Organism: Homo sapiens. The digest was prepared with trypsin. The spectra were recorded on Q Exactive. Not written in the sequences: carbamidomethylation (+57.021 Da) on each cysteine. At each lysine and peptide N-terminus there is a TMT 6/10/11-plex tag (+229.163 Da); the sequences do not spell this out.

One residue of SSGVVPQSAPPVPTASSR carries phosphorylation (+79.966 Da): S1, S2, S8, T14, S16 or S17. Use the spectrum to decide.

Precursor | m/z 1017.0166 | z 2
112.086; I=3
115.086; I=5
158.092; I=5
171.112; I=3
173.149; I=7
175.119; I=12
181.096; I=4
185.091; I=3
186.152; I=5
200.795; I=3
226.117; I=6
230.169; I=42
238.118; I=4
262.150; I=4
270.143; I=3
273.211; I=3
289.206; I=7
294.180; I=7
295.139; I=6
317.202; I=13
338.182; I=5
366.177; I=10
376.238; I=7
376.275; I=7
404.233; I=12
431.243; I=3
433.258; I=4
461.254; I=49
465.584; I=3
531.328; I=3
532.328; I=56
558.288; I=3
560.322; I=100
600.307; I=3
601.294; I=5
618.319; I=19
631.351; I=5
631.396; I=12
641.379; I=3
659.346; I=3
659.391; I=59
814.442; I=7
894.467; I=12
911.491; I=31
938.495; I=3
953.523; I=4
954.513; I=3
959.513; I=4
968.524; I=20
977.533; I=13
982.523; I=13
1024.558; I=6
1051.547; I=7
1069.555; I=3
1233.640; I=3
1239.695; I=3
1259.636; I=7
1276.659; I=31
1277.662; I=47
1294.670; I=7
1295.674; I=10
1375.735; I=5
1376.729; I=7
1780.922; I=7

Ion evidence (b3 at 461.254, b4 at 560.322 and b5 at 659.391) fits S8, not S2. The assignment to S8 agrees with y6 at 618.319, y9 at 911.491 and y10 at 982.523, while the assignment to T14 does not. b3 at 461.254, b4 at 560.322 and b5 at 659.391: consistent with S8, not with S1. Localized to S8: SSGVVPQS(ph)APPVPTASSR.

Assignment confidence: 0.99
Identified fragments:
ion	m/z
imm(R-NH3)	112.086
y1-NH3	158.092
y1	175.119
internal PQ	226.117
tag ion	230.169
y2	262.150
internal PTA	270.143
a1	289.206
internal PPV	294.180
b1	317.202
a2	376.238
b2	404.233
a3	433.258
b3	461.254
a4	532.328
b4	560.322
y6-H2O	600.307
y6-NH3	601.294
y6	618.319
a5	631.396
b5-H2O	641.379
b5	659.391
y8	814.442
y9-NH3	894.467
y9	911.491
b8-H3PO4	953.523
y10	982.523
b9-H3PO4	1024.558
y11-H3PO4	1051.547
y13-H3PO4	1276.659
y13-H3PO4 M+1	1277.662
y14-H3PO4	1375.735
y14-H3PO4 M+1	1376.729